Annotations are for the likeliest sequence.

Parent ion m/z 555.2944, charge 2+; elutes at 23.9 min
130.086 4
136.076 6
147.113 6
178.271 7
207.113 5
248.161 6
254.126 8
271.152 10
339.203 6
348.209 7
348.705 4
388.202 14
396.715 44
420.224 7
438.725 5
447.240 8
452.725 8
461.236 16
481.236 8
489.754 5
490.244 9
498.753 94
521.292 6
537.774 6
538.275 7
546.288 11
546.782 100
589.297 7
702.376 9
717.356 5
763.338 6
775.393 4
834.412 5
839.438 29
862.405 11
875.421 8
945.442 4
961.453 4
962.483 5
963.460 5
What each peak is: b2-17 (254.126) | b2 (271.152) | b5(2+) (339.203) | b6-17(2+) (388.202) | b6(2+) (396.715) | y7(2+) (420.224) | b7-17(2+) (452.725) | b7(2+) (461.236) | b8-17(2+) (481.236) | b8(2+) (489.754) | b4 (521.292) | precursor-18(2+) (546.288) | precursor-17(2+) (546.782) | y5 (589.297) | y6 (702.376) | b6-17 (775.393) | y7 (839.438) | b8-17 (961.453)
Possible identities:
* NRHLRDEGL, probability 99%
Formula: C45H76N18O15 | Theoretical neutral mass: 1108.5738 Da | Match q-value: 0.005 | Source protein: Vesicle-associated membrane protein-associated protein A (VAPA, Q9P0L0) | Location: 193-201 | Taxon: Homo sapiens | Residues whose order the peaks leave open: N1-R2

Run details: Organism(s): Homo sapiens. Sample conditions: clinical group: acute myeloid leukemia; extract: HLA-bound peptides (immunoprecipitation). Undigested sample; no protease applied. Fragmentation mode: HCD.